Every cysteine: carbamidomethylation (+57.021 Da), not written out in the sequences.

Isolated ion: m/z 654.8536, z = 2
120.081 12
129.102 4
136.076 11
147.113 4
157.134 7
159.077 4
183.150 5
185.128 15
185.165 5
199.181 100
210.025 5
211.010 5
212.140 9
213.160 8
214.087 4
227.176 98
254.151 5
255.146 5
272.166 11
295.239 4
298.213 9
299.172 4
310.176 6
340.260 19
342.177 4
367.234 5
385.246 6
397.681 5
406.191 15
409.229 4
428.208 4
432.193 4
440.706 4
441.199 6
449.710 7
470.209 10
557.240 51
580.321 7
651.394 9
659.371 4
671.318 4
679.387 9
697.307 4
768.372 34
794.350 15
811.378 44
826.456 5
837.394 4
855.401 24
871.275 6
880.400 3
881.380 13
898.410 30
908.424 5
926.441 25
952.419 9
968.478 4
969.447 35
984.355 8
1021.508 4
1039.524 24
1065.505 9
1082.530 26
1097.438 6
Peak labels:
- 147.113: y1
- 310.176: y2
- 470.209: y3
- 557.240: y4
- 811.378: y6
- 406.191: y6++
- 898.410: y7
- 449.710: y7++
- 969.447: y8
- 1082.530: y9
- 227.176: b2
- 340.260: b3
- 129.102: y1-H2O
- 794.350: y6-NH3
- 397.681: y6-NH3++
- 880.400: y7-H2O
- 881.380: y7-NH3
- 440.706: y7-H2O++
- 441.199: y7-NH3++
- 952.419: y8-NH3
- 1065.505: y9-NH3
- 199.181: a2
- 157.134: internal LA-CO
- 159.077: internal AS
- 185.128: internal LA
- 255.146: internal PR(+0.98)
- 298.213: internal LLA
- 342.177: internal SPR(+0.98)
- 385.246: internal LLAS
- 136.076: Imm-Y
Match: LLLASPR(+0.98)SCYK
How sure: strong, 90%
Mods: citrullination on R7
Molecular formula: C58H97N15O17S
Theoretical neutral mass: 1307.6908 Da
Precursor mass error: +1.4 ppm
Cleavages seen: 8 of 10
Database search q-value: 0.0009
Species: Homo sapiens
Precursor neutral mass: 1307.693 Da
Residues the ladder does not order: P6-R7

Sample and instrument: Peptides were generated by digestion with trypsin. MS/MS on Q Exactive, fragmentation by HCD.